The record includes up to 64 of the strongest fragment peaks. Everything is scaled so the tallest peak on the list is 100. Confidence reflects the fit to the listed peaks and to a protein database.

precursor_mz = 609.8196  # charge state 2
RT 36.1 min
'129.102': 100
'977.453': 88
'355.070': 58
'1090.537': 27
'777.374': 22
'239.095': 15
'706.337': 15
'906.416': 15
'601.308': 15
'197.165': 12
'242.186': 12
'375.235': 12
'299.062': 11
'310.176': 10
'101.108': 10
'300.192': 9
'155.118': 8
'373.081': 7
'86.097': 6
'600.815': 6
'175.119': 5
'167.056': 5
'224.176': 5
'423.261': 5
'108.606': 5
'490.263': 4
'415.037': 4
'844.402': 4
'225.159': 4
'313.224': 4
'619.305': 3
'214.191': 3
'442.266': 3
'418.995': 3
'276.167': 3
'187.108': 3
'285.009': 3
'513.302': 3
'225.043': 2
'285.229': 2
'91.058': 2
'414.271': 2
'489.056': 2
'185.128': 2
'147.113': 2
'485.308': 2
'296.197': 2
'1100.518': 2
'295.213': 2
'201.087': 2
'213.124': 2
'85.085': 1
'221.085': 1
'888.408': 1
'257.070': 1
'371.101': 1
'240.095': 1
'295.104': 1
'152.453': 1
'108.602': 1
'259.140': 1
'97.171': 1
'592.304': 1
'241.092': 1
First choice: KIAEASEDVTR [99%]
Modifications: none; From protein: Vinculin (Vinc, O46037); Protein's organism: Drosophila melanogaster; Order taken from the database: none
Peak labels:
'129.102': 100 = unknown
'977.453': 88 = y9
'355.070': 58 = unknown
'1090.537': 27 = y10
'777.374': 22 = y7
'239.095': 15 = unknown
'706.337': 15 = y6
'906.416': 15 = y8
'601.308': 15 = precursor-NH3++
'197.165': 12 = unknown
'242.186': 12 = b2
'375.235': 12 = y3
'299.062': 11 = unknown
'310.176': 10 = unknown
'101.108': 10 = a1
'300.192': 9 = unknown
'155.118': 8 = unknown
'373.081': 7 = unknown
'86.097': 6 = imm(L/I)
'600.815': 6 = precursor-H2O++
'175.119': 5 = y1
'167.056': 5 = unknown
'224.176': 5 = b2-H2O
'423.261': 5 = unknown
'108.606': 5 = unknown
'490.263': 4 = y4
'415.037': 4 = unknown
'844.402': 4 = b8
'225.159': 4 = b2-NH3
'313.224': 4 = b3
'619.305': 3 = y5
'214.191': 3 = a2
'442.266': 3 = b4
'418.995': 3 = unknown
'276.167': 3 = y2
'187.108': 3 = unknown
'285.009': 3 = unknown
'513.302': 3 = b5
'225.043': 2 = unknown
'285.229': 2 = a3
'91.058': 2 = unknown
'414.271': 2 = a4
'489.056': 2 = unknown
'185.128': 2 = internal IA
'147.113': 2 = unknown
'485.308': 2 = a5
'296.197': 2 = b3-NH3
'1100.518': 2 = unknown
'295.213': 2 = b3-H2O
'201.087': 2 = internal AE
'213.124': 2 = unknown
'85.085': 1 = unknown
'221.085': 1 = unknown
'888.408': 1 = y8-H2O
'257.070': 1 = unknown
'371.101': 1 = unknown
'240.095': 1 = unknown
'295.104': 1 = unknown
'152.453': 1 = unknown
'108.602': 1 = unknown
'259.140': 1 = y2-NH3
'97.171': 1 = unknown
'592.304': 1 = unknown
'241.092': 1 = unknown

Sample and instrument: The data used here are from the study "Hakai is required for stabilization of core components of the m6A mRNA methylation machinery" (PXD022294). The sample originates from Drosophila melanogaster. The sample: strain: S2R+; material: cells; genotype: control knockdown (lacZ dsRNA). The enzyme used for digestion was trypsin. MS instrument: Q Exactive Plus | fragmentation: HCD.